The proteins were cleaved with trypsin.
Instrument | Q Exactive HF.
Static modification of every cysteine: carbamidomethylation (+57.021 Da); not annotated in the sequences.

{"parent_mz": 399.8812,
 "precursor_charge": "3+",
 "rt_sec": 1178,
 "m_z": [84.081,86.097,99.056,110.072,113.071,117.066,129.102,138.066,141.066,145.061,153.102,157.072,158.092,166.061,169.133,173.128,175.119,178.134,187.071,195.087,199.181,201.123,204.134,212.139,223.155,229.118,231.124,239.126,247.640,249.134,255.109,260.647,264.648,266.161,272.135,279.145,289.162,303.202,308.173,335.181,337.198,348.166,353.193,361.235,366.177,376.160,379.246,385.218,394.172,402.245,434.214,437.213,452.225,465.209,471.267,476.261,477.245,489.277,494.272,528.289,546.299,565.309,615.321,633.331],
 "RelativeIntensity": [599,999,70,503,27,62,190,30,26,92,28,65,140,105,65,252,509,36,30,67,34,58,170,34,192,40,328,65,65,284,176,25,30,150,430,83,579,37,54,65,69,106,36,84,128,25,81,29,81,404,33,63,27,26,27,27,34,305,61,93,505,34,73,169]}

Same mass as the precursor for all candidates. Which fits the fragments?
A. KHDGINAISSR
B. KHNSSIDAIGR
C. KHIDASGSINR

KHIDASGSINR, candidate C. Matched b and y fragment ions: 2 for A, 2 for B and 11 for C.

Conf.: 99%
Peak annotations:
| m/z | ion |
|---|---|
| 175.12 | y1 |
| 289.16 | y2 |
| 402.25 | y3 |
| 489.28 | y4 |
| 546.30 | y5 |
| 633.33 | y6 |
| 266.16 | b2 |
| 379.25 | b3 |
| 494.27 | b4 |
| 247.64 | b4++ |
| 565.31 | b5 |
| 158.09 | y1-NH3 |
| 272.14 | y2-NH3 |
| 385.22 | y3-NH3 |
| 471.27 | y4-H2O |
| 528.29 | y5-H2O |
| 264.65 | y5-H2O++ |
| 615.32 | y6-H2O |
| 249.13 | b2-NH3 |
| 361.24 | b3-H2O |
| 476.26 | b4-H2O |
| 477.25 | b4-NH3 |
| 239.13 | b4-NH3++ |
| 117.07 | internal-SG-CO |
| 145.06 | internal-SG |
| 173.13 | internal-SI-CO |
| 187.07 | internal-DA |
| 201.12 | internal-SI |
| 229.12 | internal-ID |
| 366.18 | internal-HID |
| 437.21 | internal-HIDA |
| 84.08 | Imm-K-NH3 |
| 86.10 | Imm-L/I |
| 110.07 | Imm-H |